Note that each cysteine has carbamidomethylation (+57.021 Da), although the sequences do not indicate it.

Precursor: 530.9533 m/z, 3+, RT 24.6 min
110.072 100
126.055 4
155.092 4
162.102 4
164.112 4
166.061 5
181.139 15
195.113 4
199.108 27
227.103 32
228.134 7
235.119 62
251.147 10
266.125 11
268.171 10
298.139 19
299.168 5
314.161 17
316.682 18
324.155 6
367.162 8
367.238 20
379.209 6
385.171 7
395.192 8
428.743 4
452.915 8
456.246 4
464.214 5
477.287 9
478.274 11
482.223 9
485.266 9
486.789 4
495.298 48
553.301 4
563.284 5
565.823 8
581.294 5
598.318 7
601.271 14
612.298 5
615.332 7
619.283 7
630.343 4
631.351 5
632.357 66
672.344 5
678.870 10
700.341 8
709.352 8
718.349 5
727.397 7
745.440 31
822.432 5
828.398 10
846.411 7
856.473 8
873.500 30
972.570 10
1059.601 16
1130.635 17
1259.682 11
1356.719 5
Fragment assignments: 181.14 [y1 +R(+6.02)], 268.17 [y2 +S], 367.24 [y3 +V], 495.30 [y4 +Q], 632.36 [y5 +H], 316.68 [y5++], 745.44 [y6 +I], 873.50 [y7 +Q], 972.57 [y8 +V], 486.79 [y8++], 1059.60 [y9 +S], 1130.64 [y10 +A], 565.82 [y10++], 1259.68 [y11 +E], 630.34 [y11++], 678.87 [y12++ +P], 452.92 [y12+++], 727.40 [y13++ +P], 485.27 [y13+++], 235.12 [b2 +HP], 619.28 [b6], 718.35 [b7 +V], 846.41 [b8 +Q], 164.11 [y1-NH3], 251.15 [y2-NH3], 477.29 [y4-H2O], 478.27 [y4-NH3], 615.33 [y5-NH3], 856.47 [y7-NH3], 428.74 [y7-NH3++], 314.16 [b3-H2O], 601.27 [b6-H2O], 700.34 [b7-H2O], 828.40 [b8-H2O], 195.11 [internal PP], 199.11 [internal PE-CO], 227.10 [internal PE], 228.13 [internal VQ], 266.13 [internal HQ], 298.14 [internal PEA], 324.16 [internal PPE], 379.21 [internal QIH], 385.17 [internal PEAS], 395.19 [internal PPEA], 482.22 [internal PPEAS], 581.29 [internal PPEASV], 612.30 [internal PEASVQ], 110.07 [imm. H]
Candidates, best first:
- HPPEASVQIHQVSR(+6.02), probability 0.99
Chemical formula: C62[13C]6H109N23O21
Monoisotopic mass: 1589.8370 Da
Explained intensity: 90%
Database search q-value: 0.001
Protein's organism: Homo sapiens
Precursor neutral mass: 1589.838 Da

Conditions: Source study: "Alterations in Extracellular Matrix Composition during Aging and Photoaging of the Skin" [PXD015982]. The specimen is from Homo sapiens. The study examines how intrinsic aging and photoaging change the proteomic composition of the human dermal extracellular matrix. Skin from six donors in two groups (likely young and aged) was sampled at the hip, the inner arm (sun-protected) and the forearm (sun-exposed). Each sample was split into sequential cellular, soluble ECM and insoluble ECM fractions, which were analysed separately. Recorded for this sample: material: skin, hip; extract: cellular fraction (NaCl/CHAPS). Cleavage enzyme: trypsin. Measurements were performed with LTQ Orbitrap Velos as the instrument.